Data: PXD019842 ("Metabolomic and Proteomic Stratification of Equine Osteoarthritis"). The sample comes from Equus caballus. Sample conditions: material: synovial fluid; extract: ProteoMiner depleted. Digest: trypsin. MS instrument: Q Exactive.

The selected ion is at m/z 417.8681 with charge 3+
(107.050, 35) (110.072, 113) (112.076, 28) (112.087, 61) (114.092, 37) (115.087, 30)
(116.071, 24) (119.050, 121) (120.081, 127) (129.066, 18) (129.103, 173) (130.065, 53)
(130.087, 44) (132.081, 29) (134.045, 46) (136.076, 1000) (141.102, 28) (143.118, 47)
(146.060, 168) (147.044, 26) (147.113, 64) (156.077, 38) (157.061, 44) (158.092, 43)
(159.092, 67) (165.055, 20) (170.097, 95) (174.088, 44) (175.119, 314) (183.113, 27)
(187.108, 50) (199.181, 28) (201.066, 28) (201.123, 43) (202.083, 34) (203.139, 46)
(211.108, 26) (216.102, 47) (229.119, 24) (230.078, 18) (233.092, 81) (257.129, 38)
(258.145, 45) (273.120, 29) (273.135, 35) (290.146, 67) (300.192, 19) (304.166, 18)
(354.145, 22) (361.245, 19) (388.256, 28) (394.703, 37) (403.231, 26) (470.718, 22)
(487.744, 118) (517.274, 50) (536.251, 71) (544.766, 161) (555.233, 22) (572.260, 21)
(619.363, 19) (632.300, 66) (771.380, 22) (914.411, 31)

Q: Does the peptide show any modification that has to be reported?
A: None.

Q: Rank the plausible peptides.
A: YNWRDNLDR
Confidence in the match: very strong

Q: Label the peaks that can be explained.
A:
ion	m/z
y1	175.119
y2	290.146
y3	403.231
y4	517.274
y5	632.300
y6²⁺	394.703
y7²⁺	487.744
y8²⁺	544.766
y1-NH3	158.092
y2-NH3	273.120
y6-NH3	771.380
y8-NH3²⁺	536.251
LD-CO internal	201.123
DN-CO internal	202.083
LD internal	229.119
DN internal	230.078
NWRD internal	572.260
imm R-NH3	112.087
imm Y	136.076
imm W	159.092

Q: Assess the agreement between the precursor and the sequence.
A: The m/z calculates to 417.8670, so the error is +2.6 ppm.

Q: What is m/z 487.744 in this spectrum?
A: Identity of m/z 487.744: y7²⁺ - the last 7 residues (WRDNLDR), charge 2+.

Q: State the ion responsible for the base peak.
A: The annotation at m/z 136.076 is imm Y, which stands for the immonium ion of tyrosine.

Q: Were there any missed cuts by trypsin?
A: Yes, 1: after R4.